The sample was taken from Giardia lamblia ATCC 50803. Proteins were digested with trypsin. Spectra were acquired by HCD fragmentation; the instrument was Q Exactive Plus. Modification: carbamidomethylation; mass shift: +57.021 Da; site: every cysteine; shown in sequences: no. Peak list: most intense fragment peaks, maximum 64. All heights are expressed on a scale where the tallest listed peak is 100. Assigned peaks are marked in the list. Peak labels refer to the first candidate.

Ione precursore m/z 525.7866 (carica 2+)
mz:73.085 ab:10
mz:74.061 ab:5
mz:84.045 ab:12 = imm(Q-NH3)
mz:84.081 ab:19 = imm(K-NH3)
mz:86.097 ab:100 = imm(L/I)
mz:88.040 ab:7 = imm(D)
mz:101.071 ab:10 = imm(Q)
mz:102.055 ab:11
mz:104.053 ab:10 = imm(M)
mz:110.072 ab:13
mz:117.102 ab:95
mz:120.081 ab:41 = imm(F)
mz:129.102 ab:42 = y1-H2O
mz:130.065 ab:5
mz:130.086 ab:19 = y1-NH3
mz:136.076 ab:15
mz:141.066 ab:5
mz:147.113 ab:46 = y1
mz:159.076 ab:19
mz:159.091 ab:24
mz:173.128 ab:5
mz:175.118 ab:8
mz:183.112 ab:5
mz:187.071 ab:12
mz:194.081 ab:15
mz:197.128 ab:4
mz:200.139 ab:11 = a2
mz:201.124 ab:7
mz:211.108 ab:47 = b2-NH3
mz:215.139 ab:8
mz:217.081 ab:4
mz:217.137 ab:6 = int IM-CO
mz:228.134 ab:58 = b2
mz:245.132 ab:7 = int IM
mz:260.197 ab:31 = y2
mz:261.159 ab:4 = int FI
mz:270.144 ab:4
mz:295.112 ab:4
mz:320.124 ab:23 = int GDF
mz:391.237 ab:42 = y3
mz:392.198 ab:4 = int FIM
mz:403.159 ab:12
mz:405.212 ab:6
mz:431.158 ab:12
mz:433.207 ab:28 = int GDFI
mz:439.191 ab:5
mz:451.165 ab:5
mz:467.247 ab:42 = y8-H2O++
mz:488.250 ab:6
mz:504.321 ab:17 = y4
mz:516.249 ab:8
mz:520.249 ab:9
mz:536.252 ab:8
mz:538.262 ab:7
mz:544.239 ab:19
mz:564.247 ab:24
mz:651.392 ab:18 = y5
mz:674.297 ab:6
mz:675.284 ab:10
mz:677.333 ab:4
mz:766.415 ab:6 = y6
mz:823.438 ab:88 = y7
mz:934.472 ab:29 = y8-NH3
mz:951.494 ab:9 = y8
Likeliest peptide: VQGDFIMIK - 0.99
PTMs: none
Formula: C48H79N11O13S
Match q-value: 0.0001
Source protein: Ribosomal protein L3 (GL50803_0016525, A8BRZ3)
Protein positions: 317-325
Taxon: Giardia intestinalis
Observed mass: 1049.559 Da
Residues the ladder does not order: none